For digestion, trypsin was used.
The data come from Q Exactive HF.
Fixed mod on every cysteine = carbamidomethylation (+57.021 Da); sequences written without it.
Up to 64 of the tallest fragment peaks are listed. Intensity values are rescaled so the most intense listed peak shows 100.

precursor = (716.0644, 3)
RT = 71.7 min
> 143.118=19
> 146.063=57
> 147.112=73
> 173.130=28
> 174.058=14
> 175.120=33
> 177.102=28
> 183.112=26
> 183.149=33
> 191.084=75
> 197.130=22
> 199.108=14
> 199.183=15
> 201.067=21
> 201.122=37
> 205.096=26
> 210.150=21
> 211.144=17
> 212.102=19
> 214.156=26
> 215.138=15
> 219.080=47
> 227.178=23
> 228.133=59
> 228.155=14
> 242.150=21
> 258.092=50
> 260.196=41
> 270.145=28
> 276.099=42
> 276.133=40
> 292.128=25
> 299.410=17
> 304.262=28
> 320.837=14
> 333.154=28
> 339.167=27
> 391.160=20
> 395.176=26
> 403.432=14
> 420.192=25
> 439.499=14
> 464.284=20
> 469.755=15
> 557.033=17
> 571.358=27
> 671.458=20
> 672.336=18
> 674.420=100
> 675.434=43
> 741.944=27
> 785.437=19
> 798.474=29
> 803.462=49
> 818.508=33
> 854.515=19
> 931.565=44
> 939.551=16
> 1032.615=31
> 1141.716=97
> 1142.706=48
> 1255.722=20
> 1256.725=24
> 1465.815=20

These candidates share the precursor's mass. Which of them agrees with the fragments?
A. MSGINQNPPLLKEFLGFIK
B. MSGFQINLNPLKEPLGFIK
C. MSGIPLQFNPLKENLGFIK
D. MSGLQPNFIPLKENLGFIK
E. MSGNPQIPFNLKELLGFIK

B, which is MSGFQINLNPLKEPLGFIK. b and y ions matched: 5 for A, 13 for B, 5 for C, 5 for D and 5 for E.

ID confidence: very high
Assigned peaks: y6 (674.420) | y10 (1141.716) | a2 (191.084) | y1 (147.112) | b3-H2O (258.092) | y7 (803.462) | b2 (219.080) | y8 (931.565) | b3 (276.099) | y2 (260.196) | y14++ (798.474) | internal GFQ (333.154) | y10++ (571.358) | y13++ (741.944) | internal SGF (292.128) | y11 M+1 (1256.725) | b2-H2O (201.067) | y4 (464.284) | y11 (1255.722) | y13-NH3 (1465.815)